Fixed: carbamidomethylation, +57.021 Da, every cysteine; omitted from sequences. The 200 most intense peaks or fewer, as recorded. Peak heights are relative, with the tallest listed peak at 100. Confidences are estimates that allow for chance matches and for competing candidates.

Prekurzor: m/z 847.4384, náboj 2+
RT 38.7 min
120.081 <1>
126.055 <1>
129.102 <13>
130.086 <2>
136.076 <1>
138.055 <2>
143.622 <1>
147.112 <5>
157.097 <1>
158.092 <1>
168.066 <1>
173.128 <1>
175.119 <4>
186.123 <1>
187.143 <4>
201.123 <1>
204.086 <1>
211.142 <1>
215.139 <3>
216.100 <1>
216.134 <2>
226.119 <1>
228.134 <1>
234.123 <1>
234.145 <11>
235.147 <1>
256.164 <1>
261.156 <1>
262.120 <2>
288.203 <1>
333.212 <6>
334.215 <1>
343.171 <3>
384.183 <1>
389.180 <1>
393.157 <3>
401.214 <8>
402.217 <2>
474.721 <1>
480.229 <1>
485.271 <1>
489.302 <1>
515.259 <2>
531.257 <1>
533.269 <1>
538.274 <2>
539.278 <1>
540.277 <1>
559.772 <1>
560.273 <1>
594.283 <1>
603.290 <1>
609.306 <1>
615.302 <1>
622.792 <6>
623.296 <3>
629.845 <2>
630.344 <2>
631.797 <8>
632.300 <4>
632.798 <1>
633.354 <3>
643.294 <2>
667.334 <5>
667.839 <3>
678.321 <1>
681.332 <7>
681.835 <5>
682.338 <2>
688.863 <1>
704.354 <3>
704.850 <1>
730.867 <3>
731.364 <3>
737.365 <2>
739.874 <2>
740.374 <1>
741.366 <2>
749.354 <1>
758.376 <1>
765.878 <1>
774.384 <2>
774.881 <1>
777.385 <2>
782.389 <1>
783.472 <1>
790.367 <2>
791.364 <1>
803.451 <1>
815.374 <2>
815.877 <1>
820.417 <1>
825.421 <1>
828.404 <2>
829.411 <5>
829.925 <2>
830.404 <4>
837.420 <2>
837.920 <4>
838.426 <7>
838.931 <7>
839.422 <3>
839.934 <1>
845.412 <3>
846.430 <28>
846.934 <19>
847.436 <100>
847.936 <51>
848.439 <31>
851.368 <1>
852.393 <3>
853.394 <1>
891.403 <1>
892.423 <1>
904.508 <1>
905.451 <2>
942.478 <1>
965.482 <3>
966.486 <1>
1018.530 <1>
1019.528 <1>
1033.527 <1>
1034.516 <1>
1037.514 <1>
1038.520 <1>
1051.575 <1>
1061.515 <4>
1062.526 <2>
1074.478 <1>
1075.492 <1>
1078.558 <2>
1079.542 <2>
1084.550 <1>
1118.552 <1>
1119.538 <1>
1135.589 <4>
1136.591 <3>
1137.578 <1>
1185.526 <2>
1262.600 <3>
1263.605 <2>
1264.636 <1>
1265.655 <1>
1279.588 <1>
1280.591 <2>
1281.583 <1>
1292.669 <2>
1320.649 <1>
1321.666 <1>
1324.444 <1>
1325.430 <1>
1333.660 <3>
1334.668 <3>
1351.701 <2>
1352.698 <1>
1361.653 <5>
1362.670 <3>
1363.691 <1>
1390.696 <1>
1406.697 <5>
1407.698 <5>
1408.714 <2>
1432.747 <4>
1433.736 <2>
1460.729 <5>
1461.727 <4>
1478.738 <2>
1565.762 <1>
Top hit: ARDHYFTGLGSGVVSK
Match probability: 98%
Modifications: none
Elemental formula: C75H116N22O23
Precursor error: +2.3 ppm
Share of listed intensity explained: 61%
Bond coverage: 13 of 15
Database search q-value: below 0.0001
Protein match: Ig-like domain-containing protein (A0A7M7GIZ4)
Residues: 267-282
Measured neutral mass: 1692.862 Da
Order taken from the database: A1-D3
Annotated peaks:
m/z 147.112: y1
m/z 234.145: y2
m/z 333.212: y3
m/z 489.302: y5
m/z 633.354: y7
m/z 803.451: y9
m/z 904.508: y10
m/z 1051.575: y11
m/z 1351.701: y13
m/z 343.171: b3
m/z 480.229: b4
m/z 643.294: b5
m/z 790.367: b6
m/z 891.403: b7
m/z 474.721: b8 2+
m/z 1061.515: b9
m/z 531.257: b9 2+
m/z 559.772: b10 2+
m/z 603.290: b11 2+
m/z 1262.600: b12
m/z 631.797: b12 2+
m/z 1361.653: b13
m/z 681.332: b13 2+
m/z 1460.729: b14
m/z 730.867: b14 2+
m/z 774.384: b15 2+
m/z 129.102: y1-H2O
m/z 130.086: y1-NH3
m/z 216.134: y2-H2O
m/z 594.283: b11-H2O 2+
m/z 622.792: b12-H2O 2+
m/z 765.878: b15-NH3 2+
m/z 615.302: a5
m/z 1333.660: a13
m/z 838.426: prec-H2O 2+
m/z 847.436: prec 2+
m/z 157.097: int. GV
m/z 228.134: int. GLG
m/z 256.164: int. GVV
m/z 120.081: imm F
m/z 136.076: imm Y
m/z 235.147: y2 isotope
m/z 334.215: y3 isotope
m/z 560.273: b10 2+ isotope
m/z 623.296: b12-H2O 2+ isotope
m/z 632.300: b12 2+ isotope
m/z 632.798: b12 2+ 2nd isotope
m/z 681.835: b13 2+ isotope
m/z 682.338: b13 2+ 2nd isotope
m/z 731.364: b14 2+ isotope
m/z 774.881: b15 2+ isotope
m/z 791.364: b6 isotope
m/z 838.931: prec-H2O 2+ isotope
m/z 847.936: prec 2+ isotope
m/z 848.439: prec 2+ 2nd isotope
m/z 1062.526: b9 isotope
m/z 1263.605: b12 isotope
m/z 1334.668: a13 isotope
m/z 1352.698: y13 isotope
m/z 1461.727: b14 isotope

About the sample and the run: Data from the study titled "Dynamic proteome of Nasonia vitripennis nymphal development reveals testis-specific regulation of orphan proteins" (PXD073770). In terms of species, the sample is from Nasonia vitripennis. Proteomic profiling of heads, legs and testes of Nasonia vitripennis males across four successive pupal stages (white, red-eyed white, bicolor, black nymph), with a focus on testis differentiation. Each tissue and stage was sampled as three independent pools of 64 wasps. Cleavage enzyme: trypsin. The instrument was Q Exactive HF.